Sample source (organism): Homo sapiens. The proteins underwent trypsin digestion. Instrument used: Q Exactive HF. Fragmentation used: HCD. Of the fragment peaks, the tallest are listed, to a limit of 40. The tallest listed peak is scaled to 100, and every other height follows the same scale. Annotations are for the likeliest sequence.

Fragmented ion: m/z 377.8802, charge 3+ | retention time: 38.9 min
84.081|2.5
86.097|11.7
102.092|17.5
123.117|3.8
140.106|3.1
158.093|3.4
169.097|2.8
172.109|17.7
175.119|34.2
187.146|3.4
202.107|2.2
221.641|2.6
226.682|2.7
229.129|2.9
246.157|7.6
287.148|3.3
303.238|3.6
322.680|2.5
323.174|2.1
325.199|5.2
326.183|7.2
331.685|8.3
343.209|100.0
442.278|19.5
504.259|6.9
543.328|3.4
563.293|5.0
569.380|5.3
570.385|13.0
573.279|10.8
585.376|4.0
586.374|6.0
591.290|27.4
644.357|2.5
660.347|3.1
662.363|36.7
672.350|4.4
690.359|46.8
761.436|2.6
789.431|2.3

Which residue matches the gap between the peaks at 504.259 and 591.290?
The distance between the peaks is 87.031, which fits the residue mass of serine (S), 87.032.

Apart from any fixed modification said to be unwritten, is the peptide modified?
Nope.

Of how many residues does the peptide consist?
10 residues long.

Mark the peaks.
158.093 = y1-NH3; 169.097 = PA internal; 172.109 = y3++; 175.119 = y1; 221.641 = y4++; 229.129 = y2-NH3; 246.157 = y2; 287.148 = b2-NH3; 325.199 = y3-H2O; 326.183 = y3-NH3; 343.209 = y3; 442.278 = y4; 504.259 = b4; 563.293 = a5; 573.279 = b5-H2O; 591.290 = b5; 662.363 = a6; 672.350 = b6-H2O; 690.359 = b6; 761.436 = a7; 789.431 = b7

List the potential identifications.
FRAESVVPAR
Chance of being right: 99%
Next best: nothing close

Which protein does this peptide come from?
Diphosphomevalonate decarboxylase (MVD, P53602), residues 227 to 236.

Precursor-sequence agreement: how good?
Calculated m/z: 377.8805; error: -0.8 ppm.